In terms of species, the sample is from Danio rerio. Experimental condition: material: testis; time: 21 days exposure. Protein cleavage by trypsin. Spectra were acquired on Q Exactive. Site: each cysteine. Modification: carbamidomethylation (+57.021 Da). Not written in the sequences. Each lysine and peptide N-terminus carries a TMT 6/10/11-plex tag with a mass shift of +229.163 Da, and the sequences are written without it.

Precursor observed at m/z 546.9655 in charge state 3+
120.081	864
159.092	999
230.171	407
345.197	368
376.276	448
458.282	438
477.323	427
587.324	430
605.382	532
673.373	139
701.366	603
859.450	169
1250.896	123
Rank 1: DLENWFQTK (0.99)
Molecular formula: C70[13C]8H117N15[15N]2O21
Cleavages seen: 7 of 8
Protein match: Keratin 15 (krt15, B0UYS0)
Order not shown by the fragments: W5-F6
Peaks accounted for:
120.081	864 [Imm-F]
159.092	999 [Imm-W]
230.171	407 [tag ion]
345.197	368 [b1]
376.276	448 [y1]
458.282	438 [b2]
477.323	427 [y2]
587.324	430 [b3]
605.382	532 [y3]
673.373	139 [a4]
701.366	603 [b4]
859.450	169 [none]
1250.896	123 [none]